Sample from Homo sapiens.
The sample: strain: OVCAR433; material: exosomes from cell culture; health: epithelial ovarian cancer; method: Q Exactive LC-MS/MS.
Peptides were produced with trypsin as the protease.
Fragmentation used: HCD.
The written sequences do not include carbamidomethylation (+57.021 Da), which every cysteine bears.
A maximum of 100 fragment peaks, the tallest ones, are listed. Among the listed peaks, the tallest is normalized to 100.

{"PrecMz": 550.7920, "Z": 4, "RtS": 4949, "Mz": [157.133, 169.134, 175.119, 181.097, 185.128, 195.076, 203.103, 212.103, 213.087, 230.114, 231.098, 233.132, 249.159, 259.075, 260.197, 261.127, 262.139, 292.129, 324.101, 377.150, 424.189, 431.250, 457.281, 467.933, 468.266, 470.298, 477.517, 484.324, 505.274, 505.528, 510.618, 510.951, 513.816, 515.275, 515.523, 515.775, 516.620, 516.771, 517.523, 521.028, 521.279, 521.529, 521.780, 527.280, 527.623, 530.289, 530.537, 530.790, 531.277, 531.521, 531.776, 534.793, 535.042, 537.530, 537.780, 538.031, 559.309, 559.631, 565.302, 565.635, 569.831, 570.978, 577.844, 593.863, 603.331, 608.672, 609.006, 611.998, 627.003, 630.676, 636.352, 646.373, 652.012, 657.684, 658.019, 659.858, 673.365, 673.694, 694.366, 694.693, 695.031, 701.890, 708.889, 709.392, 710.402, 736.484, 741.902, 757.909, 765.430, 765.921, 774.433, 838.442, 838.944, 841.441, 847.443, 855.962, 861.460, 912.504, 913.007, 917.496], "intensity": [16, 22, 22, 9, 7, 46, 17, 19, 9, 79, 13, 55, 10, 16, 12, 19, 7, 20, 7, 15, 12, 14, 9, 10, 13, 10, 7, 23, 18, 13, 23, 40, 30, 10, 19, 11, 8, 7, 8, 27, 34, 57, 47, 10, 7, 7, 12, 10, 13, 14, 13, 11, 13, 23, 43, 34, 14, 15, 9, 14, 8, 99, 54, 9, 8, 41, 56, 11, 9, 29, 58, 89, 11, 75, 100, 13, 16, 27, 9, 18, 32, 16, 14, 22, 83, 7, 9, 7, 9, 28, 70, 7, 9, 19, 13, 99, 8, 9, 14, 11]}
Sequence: TQM(+15.99)IYQQHQSWLRPVLR (99%)
PTMs: oxidation on M3
Theoretical neutral mass: 2199.1371 Da
Mass error: +0.8 ppm
Explained intensity: 48%
Protein: Tissue-type plasminogen activator (PLAT, P00750)
Organism: Homo sapiens
Order not shown by the fragments: T1-Q2, W11-R13, P14-L16
Matched peaks:
y(1)	175.119
b(2)-H2O	212.103
b(2)-NH3	213.087
b(2)	230.114
b(3)	377.150
M(+15.99)IY internal	424.189
y(10)+++	431.250
y(7)++	470.298
y(4)	484.324
y(8)++	513.816
y(12)+++	516.620
precursor-CH4SO++++	534.793
precursor-CH4SO++++ M+1	535.042
y(13)+++	570.978
y(9)++	577.844
y(14)+++	608.672
y(14)+++ M+1	609.006
y(10)++	646.373
y(15)+++	657.684
y(15)+++ M+1	658.019
y(11)-NH3++	701.890
y(11)++	710.402
y(6)-NH3	736.484
y(12)-H2O++	765.430
y(12)-NH3++	765.921
y(12)++	774.433
y(13)-NH3++	847.443
y(13)++	855.962
y(14)++	912.504
y(14)++ M+1	913.007